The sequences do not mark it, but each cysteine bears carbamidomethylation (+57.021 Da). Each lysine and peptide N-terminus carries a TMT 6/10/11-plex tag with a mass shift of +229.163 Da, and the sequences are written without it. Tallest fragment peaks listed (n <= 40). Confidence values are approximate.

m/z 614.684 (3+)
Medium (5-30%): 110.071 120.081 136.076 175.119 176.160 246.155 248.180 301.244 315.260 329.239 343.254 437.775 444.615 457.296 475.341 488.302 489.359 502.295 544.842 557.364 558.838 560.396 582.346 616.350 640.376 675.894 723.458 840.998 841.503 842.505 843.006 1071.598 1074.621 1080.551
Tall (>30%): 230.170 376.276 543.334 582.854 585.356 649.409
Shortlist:
  LNQPPEDGISSVK 99%
Modified residues: only the fixed ones
Backbone bonds with an ion: 7 of 12
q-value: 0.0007
Residues the ladder does not order: P4-G8
Peak identities:
- tag ion, 230.170
- y1, 376.276
- b3, 585.356
- y4, 649.409
- b1, 343.254
- b2, 457.296
- b8, 1080.551
- y2, 475.341
- a1, 315.260
- a3, 557.364

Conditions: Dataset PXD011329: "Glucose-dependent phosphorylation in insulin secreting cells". The analysed material came from Rattus norvegicus. The study asks how glucose stimulation changes protein phosphorylation and kinase activity over time in insulin-secreting rat beta-cells. INS-1E cells were exposed to high glucose (16.7 mM) or kept at low glucose (2.5 mM) for 5, 30 and 60 min. Samples were TMT10plex-multiplexed, so each run holds several conditions, and both phospho-enriched and non-enriched fractions were analysed. RIPA lysis, TCEP reduction, iodoacetamide alkylation, methanol/chloroform precipitation, trypsin/LysC digestion, TMT10plex labelling and pooling, TiO2 phosphopeptide enrichment; nano RP-LC MS/MS on an LTQ Orbitrap Elite with C18 PepMap columns. Sample details: strain: INS-1E; material: cell lysate; medium: Krebs-Ringer bicarbonate HEPES buffer; multiplexed conditions: high glucose 16.7 mM and low glucose 2.5 mM at 5, 30 and 60 min. Protease: trypsin. The instrument was LTQ Orbitrap Elite.